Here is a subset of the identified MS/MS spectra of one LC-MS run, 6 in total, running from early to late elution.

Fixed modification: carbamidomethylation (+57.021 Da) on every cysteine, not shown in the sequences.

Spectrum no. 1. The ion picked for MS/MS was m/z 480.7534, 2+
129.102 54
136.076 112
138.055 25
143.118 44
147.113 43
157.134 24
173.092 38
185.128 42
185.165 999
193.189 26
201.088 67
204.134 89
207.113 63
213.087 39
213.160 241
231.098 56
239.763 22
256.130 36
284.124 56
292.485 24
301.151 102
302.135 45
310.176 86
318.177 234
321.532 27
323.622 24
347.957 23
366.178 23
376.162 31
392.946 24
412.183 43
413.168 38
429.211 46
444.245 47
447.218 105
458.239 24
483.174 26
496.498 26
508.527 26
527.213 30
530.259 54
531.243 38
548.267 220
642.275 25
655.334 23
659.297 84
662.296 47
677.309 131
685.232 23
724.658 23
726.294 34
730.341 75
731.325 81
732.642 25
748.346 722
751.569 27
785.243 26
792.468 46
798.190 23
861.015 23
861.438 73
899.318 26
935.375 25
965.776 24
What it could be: {"VIAETENGK": "firm"}
Error: -0.1 ppm; Order not shown by the fragments: none
Matched peaks:
mz,ion
129.102,y1-H2O
147.113,y1
157.134,int IA-CO
173.092,int AE-CO
185.128,int IA
185.165,a2
201.088,int AE
204.134,y2
213.087,int ET-H2O
213.160,b2
231.098,int ET
284.124,int AET-H2O
301.151,y3-NH3
302.135,int AET
318.177,y3
429.211,y4-H2O
447.218,y4
530.259,y5-H2O
531.243,y5-NH3
548.267,y5
659.297,y6-H2O
677.309,y6
730.341,y7-H2O
731.325,y7-NH3
748.346,y7
861.438,y8

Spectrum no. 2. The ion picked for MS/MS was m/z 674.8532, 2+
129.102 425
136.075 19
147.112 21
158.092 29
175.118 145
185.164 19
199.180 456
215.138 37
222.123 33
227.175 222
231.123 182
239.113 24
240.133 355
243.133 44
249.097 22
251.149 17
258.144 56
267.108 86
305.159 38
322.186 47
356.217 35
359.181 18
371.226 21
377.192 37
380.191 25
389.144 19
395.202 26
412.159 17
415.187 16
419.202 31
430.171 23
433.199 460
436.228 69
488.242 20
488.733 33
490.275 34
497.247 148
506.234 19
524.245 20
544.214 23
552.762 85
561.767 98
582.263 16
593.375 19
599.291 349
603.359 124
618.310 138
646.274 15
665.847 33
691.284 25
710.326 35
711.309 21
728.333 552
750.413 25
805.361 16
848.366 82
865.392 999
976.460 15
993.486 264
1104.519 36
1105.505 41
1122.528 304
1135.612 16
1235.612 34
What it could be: {"LLEKHEYNFR": "firm"}
Error: -1.3 ppm; Order not shown by the fragments: none
Matched peaks:
mz,ion
136.075,imm(Y)
158.092,y1-NH3
175.118,y1
199.180,a2
215.138,int LE-CO
227.175,b2
239.113,int HE-CO
240.133,int EK-H2O
243.133,int LE
249.097,int HE-H2O
258.144,int EK
267.108,int HE
305.159,y2-NH3
322.186,y2
356.217,b3
371.226,int LEK
377.192,int EKH-H2O
395.202,int EKH
412.159,int HEY-H2O
419.202,y3-NH3
430.171,int HEY
433.199,y6 2+
436.228,y3
488.242,y7-H2O 2+
488.733,y7-NH3 2+
497.247,y7 2+
524.245,int EKHE
544.214,int HEYN
552.762,y8-H2O 2+
561.767,y8 2+
582.263,y4-NH3
599.291,y4
603.359,b5-H2O
618.310,y9 2+
665.847,precursor-H2O 2+
710.326,y5-H2O
711.309,y5-NH3
728.333,y5
750.413,b6
848.366,y6-NH3
865.392,y6
976.460,y7-NH3
993.486,y7
1104.519,y8-H2O
1105.505,y8-NH3
1122.528,y8
1235.612,y9

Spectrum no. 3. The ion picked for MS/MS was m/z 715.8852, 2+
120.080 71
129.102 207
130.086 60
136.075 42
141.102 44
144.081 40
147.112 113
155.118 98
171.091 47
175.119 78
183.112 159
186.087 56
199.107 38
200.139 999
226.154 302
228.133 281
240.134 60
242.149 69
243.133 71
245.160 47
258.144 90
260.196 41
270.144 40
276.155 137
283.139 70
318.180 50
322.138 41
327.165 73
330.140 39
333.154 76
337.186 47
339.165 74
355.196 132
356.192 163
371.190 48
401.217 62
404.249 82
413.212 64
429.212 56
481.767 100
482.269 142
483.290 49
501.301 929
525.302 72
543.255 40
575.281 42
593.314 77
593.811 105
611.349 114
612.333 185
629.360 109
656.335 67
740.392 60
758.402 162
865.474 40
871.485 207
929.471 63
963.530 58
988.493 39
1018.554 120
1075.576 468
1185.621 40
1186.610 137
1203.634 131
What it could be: {"NLQGFLEQPKEK": "firm"}
Error: -0.5 ppm; Order not shown by the fragments: N1-L2
Matched peaks:
mz,ion
120.080,imm(F)
129.102,y1-H2O
130.086,y1-NH3
147.112,y1
186.087,int QG
200.139,a2
226.154,int PK
228.133,b2
242.149,int LQ
243.133,int LE
258.144,y2-H2O
276.155,y2
318.180,int GFL
333.154,int QGF
337.186,int PKE-H2O
339.165,b3-NH3
355.196,int PKE
356.192,b3
371.190,y6-NH3 2+
404.249,y3
413.212,b4
483.290,y4-H2O
501.301,y4
543.255,b5-NH3
593.314,y10-H2O 2+
593.811,y10-NH3 2+
611.349,y5-H2O
612.333,y5-NH3
629.360,y5
656.335,b6-NH3
740.392,y6-H2O
758.402,y6
871.485,y7
1018.554,y8
1075.576,y9
1185.621,y10-H2O
1186.610,y10-NH3
1203.634,y10

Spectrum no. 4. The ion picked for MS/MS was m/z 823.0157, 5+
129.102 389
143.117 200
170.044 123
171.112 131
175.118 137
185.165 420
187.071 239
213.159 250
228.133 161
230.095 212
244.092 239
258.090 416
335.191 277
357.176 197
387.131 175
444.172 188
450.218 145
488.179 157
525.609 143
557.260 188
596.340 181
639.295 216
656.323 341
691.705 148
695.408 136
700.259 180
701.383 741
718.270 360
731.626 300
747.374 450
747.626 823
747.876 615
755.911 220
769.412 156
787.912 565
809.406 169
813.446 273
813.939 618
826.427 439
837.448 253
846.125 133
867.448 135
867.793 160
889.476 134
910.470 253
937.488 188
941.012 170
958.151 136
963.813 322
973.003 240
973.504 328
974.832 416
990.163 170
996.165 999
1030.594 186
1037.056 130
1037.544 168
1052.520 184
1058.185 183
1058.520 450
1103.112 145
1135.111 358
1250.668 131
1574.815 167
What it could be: {"VLAENEIGIGEPCETTEPVKAAEVPAPIRDLSM[Oxidation]KDSTK": "good"}
Error: -1.9 ppm; Order not shown by the fragments: V1-L2, A3-E6, G10-E11, T15-E17, P18-V19, A22-E23, P25-K34, S36-K38
Matched peaks:
mz,ion
129.102,y1-H2O
185.165,a2
213.159,b2
228.133,int GIG
335.191,y3
357.176,int NEI
387.131,int EPC
444.172,int AENE
450.218,y4
488.179,int PCET
525.609,y14 3+
596.340,int PVKAAE
639.295,b6-NH3
656.323,b6
691.705,y19 3+
718.270,int PCETTE
755.911,y14-CH4SO 2+
769.412,b7
787.912,y14 2+
809.406,b8-NH3
826.427,b8
837.448,y15 2+
867.448,y24 3+
910.470,y25 3+
937.488,y17 2+
963.813,y26 3+
973.003,y18 2+
973.504,y18 2+ M+1
996.165,y27 3+
1037.056,y19 2+
1058.185,y29 3+
1058.520,y29 3+ M+1
1103.112,y21-CH4SO 2+
1135.111,y21 2+
1574.815,y14

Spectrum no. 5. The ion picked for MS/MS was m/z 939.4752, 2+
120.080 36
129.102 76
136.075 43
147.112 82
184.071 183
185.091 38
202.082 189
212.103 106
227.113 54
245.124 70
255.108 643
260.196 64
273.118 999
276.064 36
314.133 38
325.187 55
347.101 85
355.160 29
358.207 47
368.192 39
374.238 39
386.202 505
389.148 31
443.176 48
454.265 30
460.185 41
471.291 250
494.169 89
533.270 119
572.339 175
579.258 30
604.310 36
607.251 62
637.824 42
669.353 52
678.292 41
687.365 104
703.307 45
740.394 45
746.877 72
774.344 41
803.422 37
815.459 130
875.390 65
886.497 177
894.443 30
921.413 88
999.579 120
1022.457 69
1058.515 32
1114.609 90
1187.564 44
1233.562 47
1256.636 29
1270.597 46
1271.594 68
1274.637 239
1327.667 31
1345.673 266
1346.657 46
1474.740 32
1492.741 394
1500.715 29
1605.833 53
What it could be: {"[Carbamyl]-GTAIFACDIAKDTPNIK": "firm"}
Error: +0.3 ppm; Order not shown by the fragments: G1-T2
Matched peaks:
mz,ion
120.080,imm(F)
129.102,y1-H2O
147.112,y1
184.071,b2-H2O
202.082,b2
212.103,int PN
245.124,a3
255.108,b3-H2O
260.196,y2
273.118,b3
276.064,int CD
314.133,int DTP
325.187,int PNI
347.101,int ACD
358.207,a4
368.192,b4-H2O
374.238,y3
386.202,b4
389.148,int CDI
454.265,y4-NH3
460.185,int ACDI
471.291,y4
494.169,int FACD
533.270,b5
572.339,y5
604.310,b6
637.824,y11 2+
669.353,y6-H2O
687.365,y6
746.877,y13 2+
803.422,y14 2+
815.459,y7
886.497,y8
999.579,y9
1114.609,y10
1256.636,y11-H2O
1274.637,y11
1327.667,y12-H2O
1345.673,y12
1474.740,y13-H2O
1492.741,y13
1605.833,y14

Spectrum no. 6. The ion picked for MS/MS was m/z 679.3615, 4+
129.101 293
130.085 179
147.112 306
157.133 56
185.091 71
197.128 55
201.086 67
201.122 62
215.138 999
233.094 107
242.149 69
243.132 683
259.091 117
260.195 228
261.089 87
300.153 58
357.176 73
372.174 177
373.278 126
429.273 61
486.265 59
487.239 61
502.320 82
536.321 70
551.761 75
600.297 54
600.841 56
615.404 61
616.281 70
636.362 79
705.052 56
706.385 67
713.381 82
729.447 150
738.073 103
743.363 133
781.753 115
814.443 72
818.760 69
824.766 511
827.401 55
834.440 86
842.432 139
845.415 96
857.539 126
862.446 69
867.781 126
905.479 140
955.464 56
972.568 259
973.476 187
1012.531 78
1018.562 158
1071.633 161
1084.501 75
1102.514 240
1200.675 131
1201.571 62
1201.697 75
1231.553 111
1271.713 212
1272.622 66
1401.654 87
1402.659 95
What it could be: {"LEEMVTRLDQEVAEVDKNIELLK": "firm"}
Error: -1.4 ppm; Order not shown by the fragments: T6-D9, Q10-V12
Matched peaks:
mz,ion
129.101,y1-H2O
130.085,y1-NH3
147.112,y1
201.086,int AE
201.122,int VT
215.138,a2
233.094,int EM-CO
243.132,b2
259.091,int EE
260.195,y2
261.089,int EM
300.153,int EVA
357.176,int LDQ
372.174,b3
373.278,y3
429.273,y7 2+
486.265,int TRLD
502.320,y4
536.321,y9 2+
600.841,y10 2+
615.404,y5
636.362,y11 2+
705.052,y18 3+
729.447,y6
738.073,y19 3+
781.753,y20 3+
814.443,y14 2+
824.766,y21 3+
857.539,y7
867.781,y22 3+
905.479,precursor 3+
972.568,y8
1071.633,y9
1200.675,y10
1271.713,y11

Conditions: Sample: Homo sapiens. Experimental condition: clinical group: histologically normal; time: fetal; material: heart; extract: basic reversed-phase peptide fractionation; method: basic reversed-phase fractionation, LTQ Orbitrap Elite; fraction: 03. The digest was prepared with trypsin. Fragmentation technique: HCD.